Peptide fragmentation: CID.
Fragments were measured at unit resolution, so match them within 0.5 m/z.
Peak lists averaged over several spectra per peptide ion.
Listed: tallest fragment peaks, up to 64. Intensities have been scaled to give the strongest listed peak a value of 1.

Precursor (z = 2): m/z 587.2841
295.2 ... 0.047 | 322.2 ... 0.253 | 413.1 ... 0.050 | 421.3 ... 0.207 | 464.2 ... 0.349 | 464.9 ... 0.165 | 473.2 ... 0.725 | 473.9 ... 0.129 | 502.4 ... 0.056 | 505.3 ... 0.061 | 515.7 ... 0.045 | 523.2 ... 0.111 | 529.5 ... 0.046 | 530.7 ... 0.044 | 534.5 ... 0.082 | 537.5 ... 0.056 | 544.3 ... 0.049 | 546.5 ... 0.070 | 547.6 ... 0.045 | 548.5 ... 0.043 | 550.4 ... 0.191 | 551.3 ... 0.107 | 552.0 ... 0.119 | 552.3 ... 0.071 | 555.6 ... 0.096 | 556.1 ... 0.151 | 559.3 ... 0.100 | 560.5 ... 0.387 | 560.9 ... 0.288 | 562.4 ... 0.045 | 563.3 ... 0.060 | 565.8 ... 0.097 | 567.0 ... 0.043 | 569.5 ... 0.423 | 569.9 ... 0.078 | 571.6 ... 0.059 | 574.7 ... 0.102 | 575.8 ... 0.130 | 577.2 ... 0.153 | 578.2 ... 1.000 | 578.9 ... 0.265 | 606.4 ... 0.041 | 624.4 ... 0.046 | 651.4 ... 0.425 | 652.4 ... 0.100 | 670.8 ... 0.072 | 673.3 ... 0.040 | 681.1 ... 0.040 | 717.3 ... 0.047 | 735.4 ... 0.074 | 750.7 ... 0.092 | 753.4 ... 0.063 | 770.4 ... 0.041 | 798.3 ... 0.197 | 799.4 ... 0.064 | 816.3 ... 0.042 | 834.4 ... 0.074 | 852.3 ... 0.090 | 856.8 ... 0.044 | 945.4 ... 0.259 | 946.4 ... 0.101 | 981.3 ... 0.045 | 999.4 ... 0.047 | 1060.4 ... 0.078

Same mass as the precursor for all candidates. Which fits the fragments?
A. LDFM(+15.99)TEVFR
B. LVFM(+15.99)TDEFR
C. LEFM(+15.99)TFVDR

The answer is A.

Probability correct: 0.99
Peak annotations: 322.2 [y2], 421.3 [y3], 464.2 [y7-H2O 2+], 473.2 [y7 2+], 505.3 [b4-H2O], 523.2 [b4], 550.4 [y4], 578.2 [p-H2O 2+], 606.4 [b5-H2O], 624.4 [b5], 651.4 [y5], 652.4 [y5 M+1], 735.4 [b6-H2O], 753.4 [b6], 798.3 [y6], 799.4 [y6 M+1], 834.4 [b7-H2O], 852.3 [b7], 945.4 [y7], 946.4 [y7 M+1], 999.4 [b8], 1060.4 [y8]